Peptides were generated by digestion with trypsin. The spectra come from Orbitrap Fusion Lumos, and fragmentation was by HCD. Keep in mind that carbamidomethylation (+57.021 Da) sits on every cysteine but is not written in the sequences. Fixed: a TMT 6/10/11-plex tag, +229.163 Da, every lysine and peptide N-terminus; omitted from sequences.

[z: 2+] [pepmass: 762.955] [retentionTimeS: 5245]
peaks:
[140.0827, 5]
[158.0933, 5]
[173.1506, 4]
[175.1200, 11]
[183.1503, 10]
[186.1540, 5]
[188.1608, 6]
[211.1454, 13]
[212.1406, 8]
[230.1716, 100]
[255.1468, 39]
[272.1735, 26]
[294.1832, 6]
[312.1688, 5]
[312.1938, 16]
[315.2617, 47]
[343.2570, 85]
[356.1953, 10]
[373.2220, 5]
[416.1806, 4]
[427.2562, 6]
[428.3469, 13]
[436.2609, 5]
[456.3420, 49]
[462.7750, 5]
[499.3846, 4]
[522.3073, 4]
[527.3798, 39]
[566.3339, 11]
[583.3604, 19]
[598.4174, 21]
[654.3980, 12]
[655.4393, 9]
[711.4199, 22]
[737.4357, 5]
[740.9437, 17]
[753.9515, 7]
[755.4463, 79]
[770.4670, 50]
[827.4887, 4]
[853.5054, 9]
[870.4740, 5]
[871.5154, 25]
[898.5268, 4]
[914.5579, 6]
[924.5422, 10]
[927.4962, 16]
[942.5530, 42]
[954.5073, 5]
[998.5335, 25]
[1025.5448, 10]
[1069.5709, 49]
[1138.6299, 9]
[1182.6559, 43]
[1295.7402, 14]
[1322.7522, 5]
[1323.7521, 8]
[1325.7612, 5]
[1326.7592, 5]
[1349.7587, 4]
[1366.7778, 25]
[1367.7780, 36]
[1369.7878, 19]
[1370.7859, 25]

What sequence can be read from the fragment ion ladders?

The uncharged mass of the precursor at m/z 762.955 (2+) is 1523.895 Da.

y series from the C-terminal end, starting value H2O + H+ (19.018):
y1 175.1200: +156.1022 = R
y2 272.1735: +97.0535 = P
y3 373.2220: +101.0485 = T
y5 583.3604: +210.1384 = a gap that fits L/I + P (order open)
y6 654.3980: +71.0376 = A
y7 755.4463: +101.0483 = T
y8 870.4740: +115.0277 = D
y9 927.4962: +57.0222 = G
y10 998.5335: +71.0373 = A
y11 1069.5709: +71.0374 = A
y12 1182.6559: +113.0850 = L/I
From: last y ion; to: whole peptide (MH+); difference: 342.25 = L/I with the terminal +229.16

The b ladder begins at 1.007 (a proton) and is read from the N-terminus:
b1 343.2570: +342.2497 = L/I with the terminal +229.16
b2 456.3420: +113.0850 = L/I
b3 527.3798: +71.0378 = A
b4 598.4174: +71.0376 = A
b5 655.4393: +57.0219 = G
b6 770.4670: +115.0277 = D
b7 871.5154: +101.0484 = T
b8 942.5530: +71.0376 = A

Putting the steps together: LLAAGDTA<gap 210.1384>TPR. This is not a full sequence. L stands for leucine or isoleucine, which have the same mass.

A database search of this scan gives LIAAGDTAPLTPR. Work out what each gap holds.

210.1384: PL, 210.137 by calculation
Whole peptide: calculated 1523.887 Da, measured 1523.895.

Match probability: 0.99
Labelled peaks:
m/z 175.1200: y1 +R
m/z 272.1735: y2 +P
m/z 373.2220: y3 +T
m/z 583.3604: y5 +PL
m/z 654.3980: y6 +A
m/z 755.4463: y7 +T
m/z 870.4740: y8 +D
m/z 927.4962: y9 +G
m/z 998.5335: y10 +A
m/z 1069.5709: y11 +A
m/z 1182.6559: y12 +I
m/z 343.2570: b1 +L
m/z 456.3420: b2 +I
m/z 527.3798: b3 +A
m/z 598.4174: b4 +A
m/z 655.4393: b5 +G
m/z 770.4670: b6 +D
m/z 871.5154: b7 +T
m/z 942.5530: b8 +A
m/z 158.0933: y1-NH3
m/z 255.1468: y2-NH3
m/z 356.1953: y3-NH3
m/z 566.3339: y5-NH3
m/z 737.4357: y7-H2O
m/z 853.5054: b7-H2O
m/z 924.5422: b8-H2O
m/z 315.2617: a1
m/z 428.3469: a2
m/z 499.3846: a3
m/z 914.5579: a8
m/z 753.9515: p-H2O++
m/z 183.1503: int. PL-CO
m/z 211.1454: int. PL
m/z 294.1832: int. PLT-H2O
m/z 312.1938: int. PLT
m/z 230.1716: whole tag